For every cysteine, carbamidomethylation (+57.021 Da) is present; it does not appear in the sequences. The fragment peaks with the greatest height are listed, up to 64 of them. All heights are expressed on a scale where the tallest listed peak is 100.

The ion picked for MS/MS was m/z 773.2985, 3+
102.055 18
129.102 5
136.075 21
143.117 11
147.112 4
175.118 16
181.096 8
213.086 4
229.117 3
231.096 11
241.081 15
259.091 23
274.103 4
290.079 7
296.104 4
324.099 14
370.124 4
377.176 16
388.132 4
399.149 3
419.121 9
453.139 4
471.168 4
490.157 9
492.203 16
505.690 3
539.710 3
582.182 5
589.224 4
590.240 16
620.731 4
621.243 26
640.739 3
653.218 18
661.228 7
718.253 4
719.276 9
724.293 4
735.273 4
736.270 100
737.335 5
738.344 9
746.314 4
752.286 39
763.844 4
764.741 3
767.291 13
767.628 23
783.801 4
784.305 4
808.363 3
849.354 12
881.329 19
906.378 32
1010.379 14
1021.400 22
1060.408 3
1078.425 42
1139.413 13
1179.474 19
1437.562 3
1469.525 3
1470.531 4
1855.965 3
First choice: YCEEAVEEETGDGLDEDSDR [0.99]
Modified residues: only the fixed ones
Intensity explained: 88%
Order not shown by the fragments: Y1-C2, S18-D19
Marked peaks: y1+ = 175.118, y3+ = 377.176, y4+ = 492.203, y5+ = 621.243, y6+ = 736.270, y7+ = 849.354, y8+ = 906.378, y9+ = 1021.400, y10+ = 1078.425, y10++ = 539.710, y11+ = 1179.474, y11++ = 590.240, y13+ = 1437.562, y13++ = 719.276, y14++ = 783.801, b2+ = 324.099, b3+ = 453.139, b4+ = 582.182, b5+ = 653.218, b6+ = 752.286, b7+ = 881.329, b8+ = 1010.379, b9+ = 1139.413, b13+ = 1469.525, y6-H2O+ = 718.253, y10-H2O+ = 1060.408, a2+ = 296.104, a6+ = 724.293, p-H2O+++ = 767.291, p-NH3+++ = 767.628, int(ET-H2O) = 213.086, int(VE) = 229.117, int(ET) = 231.096, int(EE-H2O) = 241.081, int(EE) = 259.091, int(TGD) = 274.103, int(CE) = 290.079, int(EEE-H2O) = 370.124, int(EEE) = 388.132, int(CEE) = 419.121, int(CEEA) = 490.157, immonium E = 102.055, immonium Y = 136.075, y14++ M+1 = 784.305, b13+ M+1 = 1470.531

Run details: Sample origin: Homo sapiens. Recorded for this sample: material: urine. Frag. method: HCD.